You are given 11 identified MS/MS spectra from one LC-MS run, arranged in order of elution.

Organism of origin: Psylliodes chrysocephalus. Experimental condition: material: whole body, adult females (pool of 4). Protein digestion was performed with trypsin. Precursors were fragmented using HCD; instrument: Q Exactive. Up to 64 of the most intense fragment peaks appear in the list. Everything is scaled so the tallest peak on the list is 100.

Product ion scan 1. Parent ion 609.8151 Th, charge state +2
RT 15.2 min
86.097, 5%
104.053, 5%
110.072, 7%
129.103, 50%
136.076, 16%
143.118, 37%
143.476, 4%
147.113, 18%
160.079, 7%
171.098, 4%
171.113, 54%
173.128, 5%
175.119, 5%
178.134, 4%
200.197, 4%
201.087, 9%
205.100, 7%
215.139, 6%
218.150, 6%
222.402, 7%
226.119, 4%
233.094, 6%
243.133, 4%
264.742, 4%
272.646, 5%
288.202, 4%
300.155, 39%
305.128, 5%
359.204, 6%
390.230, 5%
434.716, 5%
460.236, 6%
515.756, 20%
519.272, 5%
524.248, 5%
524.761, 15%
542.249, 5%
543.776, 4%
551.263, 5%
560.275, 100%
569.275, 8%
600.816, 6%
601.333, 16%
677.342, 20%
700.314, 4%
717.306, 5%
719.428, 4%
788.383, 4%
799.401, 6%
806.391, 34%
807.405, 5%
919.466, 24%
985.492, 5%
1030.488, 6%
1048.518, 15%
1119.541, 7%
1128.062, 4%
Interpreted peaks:
560.275  y10++
171.113  b2
129.103  y1-H2O
300.155  b3
143.118  a2
806.391  y7
919.466  y8
515.756  y9-H2O++
677.342  y6
147.113  y1
524.761  y9++
1048.518  y9
201.087  internal AE
1119.541  y10
460.236  y8++
1030.488  y9-H2O
215.139  internal EL-CO
600.816  p-H2O++
390.230  y3
551.263  y10-H2O++
519.272  y4
86.097  Imm-L/I
788.383  y7-H2O
243.133  internal EL
Peptide candidates: {"VAELESAEKDK": "99%"}
Modified residues: none | Protein match: T-complex protein 1 subunit beta (PSYICH_LOCUS1455, A0A9P0G3Q7) | Location: 263-273

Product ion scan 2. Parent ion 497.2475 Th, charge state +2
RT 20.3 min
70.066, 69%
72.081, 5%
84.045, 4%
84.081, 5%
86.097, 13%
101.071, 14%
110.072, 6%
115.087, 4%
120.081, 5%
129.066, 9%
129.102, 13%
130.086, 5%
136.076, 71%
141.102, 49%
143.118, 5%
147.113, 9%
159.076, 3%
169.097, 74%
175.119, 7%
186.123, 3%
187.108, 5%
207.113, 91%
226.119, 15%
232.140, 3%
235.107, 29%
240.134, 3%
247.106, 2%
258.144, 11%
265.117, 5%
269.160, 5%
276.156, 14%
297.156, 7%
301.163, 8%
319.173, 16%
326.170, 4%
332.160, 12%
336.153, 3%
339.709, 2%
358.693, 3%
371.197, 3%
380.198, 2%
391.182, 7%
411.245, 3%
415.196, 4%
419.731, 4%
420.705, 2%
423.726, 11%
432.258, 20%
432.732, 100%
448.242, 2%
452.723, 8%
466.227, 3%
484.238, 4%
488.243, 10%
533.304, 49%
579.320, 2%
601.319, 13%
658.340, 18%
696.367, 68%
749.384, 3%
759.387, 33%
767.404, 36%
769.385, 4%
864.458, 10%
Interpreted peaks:
207.113  a2
136.076  Imm-Y
70.066  Imm-P
759.387  y7
235.107  b2
658.340  y6
276.156  y2
86.097  Imm-L/I
601.319  y5
129.102  y1-H2O
258.144  y2-H2O
488.243  p-H2O++
147.113  y1
452.723  y8-H2O++
301.163  y5++
391.182  y3
265.117  internal YT
130.086  y1-NH3
84.081  Imm-K-NH3
84.045  Imm-E-H2O
326.170  internal PLD
336.153  b3
159.076  internal TG
371.197  y7-H2O++
247.106  internal YT-H2O
380.198  y7++
Peptide candidates: {"AYTGPLDEK": "99%"}
Modified residues: none | Protein match: E1 ubiquitin-activating enzyme (PSYICH_LOCUS677, A0A9P0CED6) | Location: 139-147
Another precursor seems to contribute: GAPAYTISGR/2 at m/z 496.76, with b2 129.066, y1 175.119, b3 226.119, y2 232.140, b4 297.156, y3 319.173, y4 432.258, y5 533.304, y6 696.367, y7 767.404, y8 864.458

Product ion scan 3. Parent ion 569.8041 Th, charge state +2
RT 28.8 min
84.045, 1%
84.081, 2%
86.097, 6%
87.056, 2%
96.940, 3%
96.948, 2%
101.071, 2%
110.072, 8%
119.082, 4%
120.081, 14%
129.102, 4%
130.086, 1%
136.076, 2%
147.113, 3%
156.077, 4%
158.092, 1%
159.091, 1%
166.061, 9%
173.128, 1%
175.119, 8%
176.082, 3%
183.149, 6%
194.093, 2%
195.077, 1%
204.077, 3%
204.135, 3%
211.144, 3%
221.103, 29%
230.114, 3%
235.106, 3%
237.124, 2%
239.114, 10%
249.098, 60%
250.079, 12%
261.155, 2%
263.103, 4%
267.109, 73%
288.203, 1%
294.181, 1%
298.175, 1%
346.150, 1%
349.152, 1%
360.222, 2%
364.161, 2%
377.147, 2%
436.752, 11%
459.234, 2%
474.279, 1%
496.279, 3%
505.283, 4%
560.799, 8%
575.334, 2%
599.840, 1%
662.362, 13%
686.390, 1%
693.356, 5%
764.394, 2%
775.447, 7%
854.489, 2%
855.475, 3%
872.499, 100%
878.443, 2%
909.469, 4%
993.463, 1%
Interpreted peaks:
872.499  y7
267.109  b2
249.098  b2-H2O
662.362  y5
436.752  y7++
239.114  a2
560.799  p-H2O++
110.072  Imm-H
175.119  y1
775.447  y6
86.097  Imm-L/I
183.149  internal PL-CO
505.283  y8++
496.279  y8-H2O++
211.144  internal PL
855.475  y7-NH3
575.334  y4
364.161  b3
854.489  y7-H2O
459.234  b4-H2O
346.150  b3-H2O
158.092  y1-NH3
288.203  y2
474.279  y3
159.091  Imm-W
84.045  Imm-E-H2O
298.175  internal PLS
Peptide candidates: {"EHPLSTWIR": "99%"}
Modified residues: none | Protein match: non-specific serine/threonine protein kinase (PSYICH_LOCUS4557, A0A9P0CR31) | Location: 7832-7840
Another precursor seems to contribute: FDNAGFEGVGK/2 at m/z 570.77, with y1 147.113, y2 204.135, b2 263.103, y4 360.222, b3 377.147, y7 693.356, y8 764.394, y10 993.463

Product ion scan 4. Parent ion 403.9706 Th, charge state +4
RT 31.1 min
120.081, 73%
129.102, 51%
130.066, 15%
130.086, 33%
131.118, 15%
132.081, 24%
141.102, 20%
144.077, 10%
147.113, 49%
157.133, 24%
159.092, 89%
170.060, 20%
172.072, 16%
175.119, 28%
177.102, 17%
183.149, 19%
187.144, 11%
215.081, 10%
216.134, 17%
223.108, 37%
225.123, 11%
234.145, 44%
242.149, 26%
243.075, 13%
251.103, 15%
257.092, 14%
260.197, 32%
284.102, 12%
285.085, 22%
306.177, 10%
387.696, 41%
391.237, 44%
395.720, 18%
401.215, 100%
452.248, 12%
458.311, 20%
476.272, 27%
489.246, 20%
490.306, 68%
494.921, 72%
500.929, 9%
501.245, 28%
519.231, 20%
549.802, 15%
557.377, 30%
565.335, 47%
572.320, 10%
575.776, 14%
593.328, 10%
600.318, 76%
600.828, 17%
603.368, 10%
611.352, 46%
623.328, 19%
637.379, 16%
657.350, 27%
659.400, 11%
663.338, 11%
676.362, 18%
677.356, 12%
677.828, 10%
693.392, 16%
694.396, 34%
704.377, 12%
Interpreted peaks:
159.092  Imm-W
120.081  Imm-F
129.102  y1-H2O
147.113  y1
234.145  y2
130.086  y1-NH3
657.350  y11++
476.272  y8++
216.134  y2-H2O
549.802  y9++
575.776  b9-NH3++
Peptide candidates: {"LWNTFHRPDLVSK": "90%"}
Modified residues: none | Protein match: NADP-dependent oxidoreductase domain-containing protein (PSYICH_LOCUS5853, A0A9P0GD85) | Location: 81-93
Another precursor seems to contribute: KWDAVPIPER/3 at m/z 404.22, with y1 175.119, y3 401.215, b4 501.245, b5 600.318, y5 611.352

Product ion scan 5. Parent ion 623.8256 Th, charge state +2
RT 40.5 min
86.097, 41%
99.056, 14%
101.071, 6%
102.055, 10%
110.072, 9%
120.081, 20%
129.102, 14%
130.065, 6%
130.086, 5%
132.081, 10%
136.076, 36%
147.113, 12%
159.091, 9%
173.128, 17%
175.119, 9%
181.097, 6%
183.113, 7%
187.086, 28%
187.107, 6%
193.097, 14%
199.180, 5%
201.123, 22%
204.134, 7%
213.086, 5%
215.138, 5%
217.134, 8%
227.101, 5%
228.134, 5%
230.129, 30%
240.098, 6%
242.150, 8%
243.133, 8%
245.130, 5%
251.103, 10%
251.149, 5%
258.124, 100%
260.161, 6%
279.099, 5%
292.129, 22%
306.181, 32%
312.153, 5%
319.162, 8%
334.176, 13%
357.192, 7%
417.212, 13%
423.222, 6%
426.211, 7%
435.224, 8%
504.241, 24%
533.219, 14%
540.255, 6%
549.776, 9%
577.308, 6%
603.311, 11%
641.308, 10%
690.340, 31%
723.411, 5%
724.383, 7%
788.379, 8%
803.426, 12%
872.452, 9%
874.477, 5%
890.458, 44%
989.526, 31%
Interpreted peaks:
258.124  b2
890.458  y9
86.097  Imm-L/I
690.340  y7
989.526  y10
230.129  a2
504.241  y5
201.123  internal SL
173.128  internal SL-CO
129.102  y1-H2O
147.113  y1
803.426  y8
603.311  y6
872.452  y9-H2O
159.091  Imm-W
319.162  y3
183.113  internal SL-H2O
426.211  b4-H2O
357.192  b3
204.134  y2
101.071  Imm-Q
187.107  y2-NH3
130.086  y1-NH3
Peptide candidates: {"AWVSLSVGQDGK": "99%"}
Modified residues: none | Protein match: Hcy-binding domain-containing protein (PSYICH_LOCUS9505, A0A9P0CUK6) | Location: 214-225

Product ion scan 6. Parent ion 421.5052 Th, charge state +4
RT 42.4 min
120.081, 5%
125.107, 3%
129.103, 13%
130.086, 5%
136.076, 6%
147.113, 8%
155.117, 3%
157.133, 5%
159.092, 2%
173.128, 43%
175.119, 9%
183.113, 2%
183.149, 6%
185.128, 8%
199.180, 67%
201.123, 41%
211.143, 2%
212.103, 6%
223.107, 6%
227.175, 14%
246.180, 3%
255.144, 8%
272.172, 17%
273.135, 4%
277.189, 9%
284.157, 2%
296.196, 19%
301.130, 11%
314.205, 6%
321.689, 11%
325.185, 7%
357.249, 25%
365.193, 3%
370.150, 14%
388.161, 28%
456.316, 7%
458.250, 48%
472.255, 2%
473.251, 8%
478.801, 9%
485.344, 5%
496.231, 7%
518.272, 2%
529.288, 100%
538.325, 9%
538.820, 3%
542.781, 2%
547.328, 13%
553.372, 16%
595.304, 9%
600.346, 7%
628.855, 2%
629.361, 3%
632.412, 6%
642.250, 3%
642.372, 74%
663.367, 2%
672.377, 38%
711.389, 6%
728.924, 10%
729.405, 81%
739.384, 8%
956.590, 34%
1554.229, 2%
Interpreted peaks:
199.180  a2
672.377  y11++
956.590  y8
388.161  internal SYH
357.249  y3
296.196  internal IIS-H2O
370.150  internal SYH-H2O
227.175  b2
547.328  y9++
129.103  y1-H2O
728.924  y12++
478.801  y8++
147.113  y1
600.346  internal PNIFK
325.185  internal PNI
136.076  Imm-Y
314.205  internal IIS
632.412  y5
485.344  y4
130.086  y1-NH3
120.081  Imm-F
629.361  y10++ M+1
538.820  y9-NH3++
472.255  internal PNIF
663.367  y11-H2O++
628.855  y10++
Peptide candidates: {"LIISYHPNIFKPLK": "99%"}
Modified residues: none | Protein match: NIF3-like protein 1 (PSYICH_LOCUS12375, A0A9P0GGH0) | Location: 97-110

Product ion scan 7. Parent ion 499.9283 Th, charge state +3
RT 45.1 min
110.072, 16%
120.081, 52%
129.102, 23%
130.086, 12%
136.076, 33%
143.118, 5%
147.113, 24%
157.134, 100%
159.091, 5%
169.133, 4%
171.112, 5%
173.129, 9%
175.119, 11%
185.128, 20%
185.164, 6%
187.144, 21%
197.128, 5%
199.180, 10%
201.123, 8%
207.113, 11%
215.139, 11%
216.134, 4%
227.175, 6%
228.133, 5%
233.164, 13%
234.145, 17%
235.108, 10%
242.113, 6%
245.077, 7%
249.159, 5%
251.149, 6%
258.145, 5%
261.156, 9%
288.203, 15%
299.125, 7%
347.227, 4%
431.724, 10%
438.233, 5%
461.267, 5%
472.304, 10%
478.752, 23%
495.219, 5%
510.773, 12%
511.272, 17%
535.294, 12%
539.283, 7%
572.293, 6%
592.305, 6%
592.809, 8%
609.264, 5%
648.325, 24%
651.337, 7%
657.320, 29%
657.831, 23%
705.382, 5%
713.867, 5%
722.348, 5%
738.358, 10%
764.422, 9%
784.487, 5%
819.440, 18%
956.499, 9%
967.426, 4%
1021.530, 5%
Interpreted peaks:
157.134  a2
657.320  y11++
147.113  y1
648.325  y11-H2O++
129.102  y1-H2O
478.752  y8++
185.128  b2
819.440  y7
234.145  y2
110.072  Imm-H
535.294  y9++
130.086  y1-NH3
956.499  y8
173.129  internal LS-CO
592.809  y10++
201.123  internal LS
245.077  internal ED
592.305  y5
251.149  internal IH
461.267  y4
228.133  internal NL
495.219  internal EDIH
713.867  y12++
347.227  y3
216.134  y2-H2O
Peptide candidates: {"AIEDIHNLMNLSK": "99%"}
Modified residues: none | Protein match: Eukaryotic translation initiation factor 3 subunit A (PSYICH_LOCUS3804, A0A9P0CN51) | Location: 255-267

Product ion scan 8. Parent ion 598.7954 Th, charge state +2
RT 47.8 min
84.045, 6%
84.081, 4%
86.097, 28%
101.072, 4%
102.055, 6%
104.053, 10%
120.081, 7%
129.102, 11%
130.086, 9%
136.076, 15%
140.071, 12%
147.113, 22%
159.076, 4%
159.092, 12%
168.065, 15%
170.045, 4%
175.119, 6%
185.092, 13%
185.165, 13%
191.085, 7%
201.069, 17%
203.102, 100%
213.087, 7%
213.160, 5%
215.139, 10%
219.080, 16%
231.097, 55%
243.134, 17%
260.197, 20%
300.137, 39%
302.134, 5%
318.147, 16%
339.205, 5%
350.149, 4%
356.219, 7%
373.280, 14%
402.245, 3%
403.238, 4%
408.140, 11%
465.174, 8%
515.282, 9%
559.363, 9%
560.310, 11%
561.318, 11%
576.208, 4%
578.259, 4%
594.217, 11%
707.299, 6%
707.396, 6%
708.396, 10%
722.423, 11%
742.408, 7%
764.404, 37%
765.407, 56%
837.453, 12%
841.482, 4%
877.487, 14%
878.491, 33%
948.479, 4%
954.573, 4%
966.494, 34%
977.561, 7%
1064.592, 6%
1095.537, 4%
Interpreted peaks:
203.102  a2
231.097  b2
966.494  y7
86.097  Imm-L/I
147.113  y1
260.197  y2
136.076  Imm-Y
373.280  y3
159.092  Imm-W
837.453  y6
594.217  internal EDYW
722.423  y5
408.140  internal EDY
129.102  y1-H2O
559.363  y4
130.086  y1-NH3
465.174  internal DYW
213.087  b2-H2O
102.055  Imm-E
84.045  Imm-E-H2O
1095.537  y8
578.259  internal DYWI
948.479  y7-H2O
350.149  internal YW
84.081  Imm-K-NH3
Peptide candidates: {"TEEDYWIIK": "99%"}
Modified residues: none | Protein match: Uncharacterized protein (PSYICH_LOCUS13381, A0A9P0GET6) | Location: 285-293

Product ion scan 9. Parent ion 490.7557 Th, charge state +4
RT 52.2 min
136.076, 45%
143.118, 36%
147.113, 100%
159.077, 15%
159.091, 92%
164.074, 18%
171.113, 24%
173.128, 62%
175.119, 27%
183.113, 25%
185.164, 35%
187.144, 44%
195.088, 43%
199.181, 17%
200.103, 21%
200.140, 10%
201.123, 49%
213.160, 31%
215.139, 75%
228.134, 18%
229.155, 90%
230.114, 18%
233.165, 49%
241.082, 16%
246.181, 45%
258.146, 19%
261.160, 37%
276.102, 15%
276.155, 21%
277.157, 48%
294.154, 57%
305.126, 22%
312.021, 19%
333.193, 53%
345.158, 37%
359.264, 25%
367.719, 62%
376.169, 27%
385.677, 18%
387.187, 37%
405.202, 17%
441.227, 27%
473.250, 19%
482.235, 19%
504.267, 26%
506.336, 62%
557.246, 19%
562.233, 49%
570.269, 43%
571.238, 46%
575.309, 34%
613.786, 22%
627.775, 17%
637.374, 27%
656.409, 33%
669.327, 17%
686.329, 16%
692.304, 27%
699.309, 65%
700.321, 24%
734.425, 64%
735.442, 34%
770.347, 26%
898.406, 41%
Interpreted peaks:
147.113  y1
229.155  y2-NH3
699.309  b6
734.425  y6
506.336  y4
367.719  y6++
294.154  b3
246.181  y2
195.088  b2
570.269  b5
898.406  b8
376.169  internal PMF
441.227  b4
637.374  y5
770.347  b7
359.264  y3
613.786  b12++
228.134  internal VAG
385.677  b7++
230.114  internal AGT
Peptide candidates: {"GHVFEEAQVAGTPMFIVK": "99%"}
Modified residues: none | Protein match: Tr-type G domain-containing protein (PSYICH_LOCUS7220, A0A9P0CXX5) | Location: 754-771

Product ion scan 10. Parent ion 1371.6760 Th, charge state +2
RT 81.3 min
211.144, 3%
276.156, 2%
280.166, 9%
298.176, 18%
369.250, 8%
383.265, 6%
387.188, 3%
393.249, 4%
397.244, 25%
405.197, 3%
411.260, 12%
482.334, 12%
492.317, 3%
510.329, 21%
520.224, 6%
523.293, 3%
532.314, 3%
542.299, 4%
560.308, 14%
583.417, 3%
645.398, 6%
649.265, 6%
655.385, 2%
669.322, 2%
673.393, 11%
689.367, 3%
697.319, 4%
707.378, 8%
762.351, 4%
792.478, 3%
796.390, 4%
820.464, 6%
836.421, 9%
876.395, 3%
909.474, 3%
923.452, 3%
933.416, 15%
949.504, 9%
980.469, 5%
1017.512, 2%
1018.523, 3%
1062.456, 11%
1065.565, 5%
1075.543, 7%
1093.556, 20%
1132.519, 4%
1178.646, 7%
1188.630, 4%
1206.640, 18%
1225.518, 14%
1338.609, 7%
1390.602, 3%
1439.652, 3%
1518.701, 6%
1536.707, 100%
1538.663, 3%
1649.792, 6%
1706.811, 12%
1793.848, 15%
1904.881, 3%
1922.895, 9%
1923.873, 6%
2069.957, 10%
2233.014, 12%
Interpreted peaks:
1536.707  y13
397.244  internal PSLV
510.329  b5
1093.556  b10
298.176  b3
1206.640  b11
933.416  y8
1793.848  y16
1225.518  y10
560.308  internal PSLVY
1706.811  y15
2233.014  y19
482.334  a5
411.260  b4
673.393  b6
1062.456  y9
2069.957  y18
280.166  b3-H2O
949.504  b8
1922.895  y17
707.378  internal PSLVYF
1338.609  y11
1075.543  b10-H2O
1178.646  a11
1518.701  y13-H2O
520.224  y4
383.265  a4
645.398  a6
649.265  y5
820.464  b7
1649.792  y14
1065.565  a10
393.249  b4-H2O
762.351  y6
1188.630  b11-H2O
1904.881  y17-H2O
1018.523  b9-H2O
387.188  y3-H2O
405.197  y3
1439.652  y12
211.144  b2
876.395  y7
492.317  b5-H2O
523.293  internal LVYF
276.156  y2
655.385  b6-H2O
Peptide candidates: {"IPSLVYFESGIPTLYEGNLEDEEK": "99%"}
Modified residues: none | Protein match: Thioredoxin domain-containing protein (PSYICH_LOCUS13822, A0A9P0DBS1) | Location: 429-452

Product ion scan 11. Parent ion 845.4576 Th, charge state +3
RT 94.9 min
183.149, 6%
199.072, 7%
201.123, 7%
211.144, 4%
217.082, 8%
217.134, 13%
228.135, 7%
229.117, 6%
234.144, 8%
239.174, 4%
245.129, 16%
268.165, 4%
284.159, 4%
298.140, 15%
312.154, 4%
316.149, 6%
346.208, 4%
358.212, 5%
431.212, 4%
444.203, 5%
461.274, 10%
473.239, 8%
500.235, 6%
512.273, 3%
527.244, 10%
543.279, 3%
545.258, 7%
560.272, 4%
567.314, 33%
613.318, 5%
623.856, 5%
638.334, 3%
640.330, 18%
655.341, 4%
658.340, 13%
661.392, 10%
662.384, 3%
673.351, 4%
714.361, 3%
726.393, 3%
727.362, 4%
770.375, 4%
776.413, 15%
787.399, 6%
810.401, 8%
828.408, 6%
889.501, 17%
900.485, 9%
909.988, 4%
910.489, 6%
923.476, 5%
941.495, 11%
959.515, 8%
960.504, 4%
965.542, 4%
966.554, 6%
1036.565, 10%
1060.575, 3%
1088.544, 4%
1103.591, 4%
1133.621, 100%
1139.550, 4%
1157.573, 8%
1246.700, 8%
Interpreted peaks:
1133.621  y10
567.314  y10++
640.330  b6-H2O
889.501  y8
245.129  internal PF
776.413  y7
298.140  b3-H2O
217.134  internal PF-CO
658.340  b6
941.495  b9-H2O
1036.565  y9
661.392  y6
461.274  y4
527.244  b5-H2O
1157.573  b11-H2O
1246.700  y11
959.515  b9
473.239  internal PFID
217.082  b2
234.144  y2
228.135  internal VQ
201.123  internal TV
545.258  b5
199.072  b2-H2O
183.149  internal LP-CO
316.149  b3
229.117  internal ID
828.408  b8-H2O
623.856  y11++
358.212  internal LPF
444.203  b4
211.144  internal LP
431.212  internal STLE
1088.544  b10
560.272  internal PFIDS
727.362  b7-H2O
673.351  internal PFIDSI
Peptide candidates: {"DTVQTISTLESLLPFIDSINISK": "99%"}
Modified residues: none | Protein match: Dynactin subunit 3 (PSYICH_LOCUS9929, A0A9P0GBA9) | Location: 96-118